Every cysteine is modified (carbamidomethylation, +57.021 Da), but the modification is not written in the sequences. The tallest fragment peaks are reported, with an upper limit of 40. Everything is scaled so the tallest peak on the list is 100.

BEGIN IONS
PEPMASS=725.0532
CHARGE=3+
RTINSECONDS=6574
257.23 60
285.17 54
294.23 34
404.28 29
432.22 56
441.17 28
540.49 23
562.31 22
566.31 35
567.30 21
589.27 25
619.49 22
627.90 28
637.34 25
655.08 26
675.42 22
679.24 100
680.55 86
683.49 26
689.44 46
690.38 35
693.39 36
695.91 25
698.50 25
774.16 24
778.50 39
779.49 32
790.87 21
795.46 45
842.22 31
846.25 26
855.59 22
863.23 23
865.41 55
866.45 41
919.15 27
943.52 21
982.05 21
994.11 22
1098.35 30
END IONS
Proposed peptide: R[Label:13C(6)]EEEEFNTGPLSVLTQSVK[Label:2H(4)] - 0.75
Observed mass: 2172.138 Da
Labelled peaks: 566.31 [y5] | 589.27 [b10-H2O++] | 655.08 [b11++] | 679.24 [b5] | 689.44 [b12-H2O++] | 698.50 [b12++] | 778.50 [y7] | 795.46 [b14-H2O++] | 865.41 [y8] | 919.15 [b16++] | 1098.35 [b9]

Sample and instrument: Biological source: Homo sapiens. The study identifies interaction partners of the retromer-associated sorting nexin SNX3 in human cells to understand how SNX3-retromer sorts the Wnt chaperone Wntless. GFP, GFP-SNX3 and GFP-SNX12 expressing RPE-1 cells were SILAC-labelled, immunoisolated with GFP traps, pooled and analysed together in one multiplexed LC-MS/MS dataset. The sample: strain: RPE-1; material: cell lysate; extract: GFP nanotrap immunoprecipitation; silac channels: GFP (light), GFP-SNX3 (medium), GFP-SNX12 (heavy). Enzymatic digestion was performed using trypsin. Instrument: LTQ Orbitrap Velos, CID. The fragment scans are low resolution (about ±0.5 m/z).